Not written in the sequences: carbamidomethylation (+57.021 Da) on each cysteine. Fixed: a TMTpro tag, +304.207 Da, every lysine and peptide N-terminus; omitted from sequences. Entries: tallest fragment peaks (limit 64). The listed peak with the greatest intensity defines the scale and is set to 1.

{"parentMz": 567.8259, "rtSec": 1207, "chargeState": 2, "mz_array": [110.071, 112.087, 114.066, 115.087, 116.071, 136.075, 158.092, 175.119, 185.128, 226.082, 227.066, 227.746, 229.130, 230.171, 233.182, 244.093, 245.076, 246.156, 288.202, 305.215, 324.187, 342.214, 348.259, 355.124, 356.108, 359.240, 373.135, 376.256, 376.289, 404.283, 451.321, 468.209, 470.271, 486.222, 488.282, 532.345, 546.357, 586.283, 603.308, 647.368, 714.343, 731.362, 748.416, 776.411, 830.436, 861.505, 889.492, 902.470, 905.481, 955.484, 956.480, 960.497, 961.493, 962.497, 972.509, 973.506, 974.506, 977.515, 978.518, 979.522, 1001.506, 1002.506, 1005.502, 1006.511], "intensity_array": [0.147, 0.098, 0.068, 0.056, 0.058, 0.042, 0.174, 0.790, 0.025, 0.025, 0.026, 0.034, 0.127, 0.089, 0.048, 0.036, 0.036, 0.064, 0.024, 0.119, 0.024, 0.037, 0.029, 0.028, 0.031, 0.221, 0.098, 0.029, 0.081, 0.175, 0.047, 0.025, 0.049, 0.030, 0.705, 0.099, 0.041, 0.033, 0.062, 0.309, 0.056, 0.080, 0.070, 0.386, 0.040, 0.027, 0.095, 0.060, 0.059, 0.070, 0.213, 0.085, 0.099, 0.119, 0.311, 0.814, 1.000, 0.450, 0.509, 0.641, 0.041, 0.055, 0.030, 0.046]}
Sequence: VQDELAR
How sure: 0.99
Modified residues: only the fixed ones
Formula: C42[13C]7H84N12[15N]2O16
Calculated monoisotopic mass: 1133.6365 Da
Precursor error: +0.6 ppm
Backbone bonds with an ion: 6 of 6
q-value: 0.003
Protein match: E3 ubiquitin-protein ligase TRIM32 (TRIM32, Q13049)
Position in protein: 195-201
Measured neutral mass: 1133.637 Da
Order not shown by the fragments: none
Peaks accounted for: 175.119 (y1) | 488.282 (y4) | 776.411 (b4) | 647.368 (b3) | 359.240 (y3) | 404.283 (b1) | 158.092 (y1-NH3) | 229.130 (y2-NH3) | 305.215 (tag ion) | 532.345 (b2) | 373.135 (internal QDE) | 112.087 (R-NH3 immonium) | 889.492 (b5) | 376.289 (a1) | 731.362 (y6) | 748.416 (a4) | 246.156 (y2) | 603.308 (y5) | 714.343 (y6-NH3) | 470.271 (y4-H2O) | 342.214 (y3-NH3) | 586.283 (y5-NH3) | 486.222 (internal QDEL) | 355.124 (internal QDE-H2O) | 861.505 (a5)

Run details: Biological source: Homo sapiens. Sample details: material: cells. Digestion: trypsin. Fragmentation | HCD.